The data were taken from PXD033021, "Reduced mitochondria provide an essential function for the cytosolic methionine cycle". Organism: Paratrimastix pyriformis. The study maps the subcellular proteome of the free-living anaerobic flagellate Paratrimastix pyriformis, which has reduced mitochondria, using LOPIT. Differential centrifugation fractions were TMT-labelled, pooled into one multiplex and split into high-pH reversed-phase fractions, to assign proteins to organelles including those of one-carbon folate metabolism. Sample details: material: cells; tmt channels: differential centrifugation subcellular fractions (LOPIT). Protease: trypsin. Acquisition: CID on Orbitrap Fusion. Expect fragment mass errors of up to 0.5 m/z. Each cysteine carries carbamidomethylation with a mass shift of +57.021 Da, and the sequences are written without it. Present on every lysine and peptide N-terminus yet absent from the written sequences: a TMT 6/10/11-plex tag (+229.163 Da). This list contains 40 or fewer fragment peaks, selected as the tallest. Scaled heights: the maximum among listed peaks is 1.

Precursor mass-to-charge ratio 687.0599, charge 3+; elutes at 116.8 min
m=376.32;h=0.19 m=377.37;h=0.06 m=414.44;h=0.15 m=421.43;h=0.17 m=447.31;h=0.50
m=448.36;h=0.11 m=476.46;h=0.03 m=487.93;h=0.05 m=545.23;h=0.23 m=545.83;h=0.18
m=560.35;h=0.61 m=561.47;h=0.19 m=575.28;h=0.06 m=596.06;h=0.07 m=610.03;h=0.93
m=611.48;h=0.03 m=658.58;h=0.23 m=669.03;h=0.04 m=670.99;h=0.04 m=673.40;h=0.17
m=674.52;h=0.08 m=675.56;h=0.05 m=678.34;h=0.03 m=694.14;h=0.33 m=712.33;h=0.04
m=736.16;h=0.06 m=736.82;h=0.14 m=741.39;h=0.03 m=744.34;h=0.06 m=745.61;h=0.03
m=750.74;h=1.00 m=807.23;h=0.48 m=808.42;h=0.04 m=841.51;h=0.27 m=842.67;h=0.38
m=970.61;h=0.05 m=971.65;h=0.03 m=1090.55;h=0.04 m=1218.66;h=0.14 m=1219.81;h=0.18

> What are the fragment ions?
376.32 y1
377.37 y1 iso1
414.44 b5++
421.43 y6++
447.31 y2
448.36 y2 iso1
487.93 b6++
545.23 b7++
560.35 y3
561.47 y3 iso1
575.28 b3
610.03 b8++
658.58 b9++
673.40 y4
694.14 b10++
712.33 b4
741.39 b11-H2O++
744.34 y5
750.74 b11++
807.23 b12++
841.51 y6
842.67 b13++
970.61 y7
971.65 y7 iso1
1218.66 b8

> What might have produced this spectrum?
FVVHDFDEPAIIAK
Estimated probability: 99%

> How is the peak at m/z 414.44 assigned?
At m/z 414.44 the ion is b5++, which denotes the first 5 residues (FVVHD), charge 2+.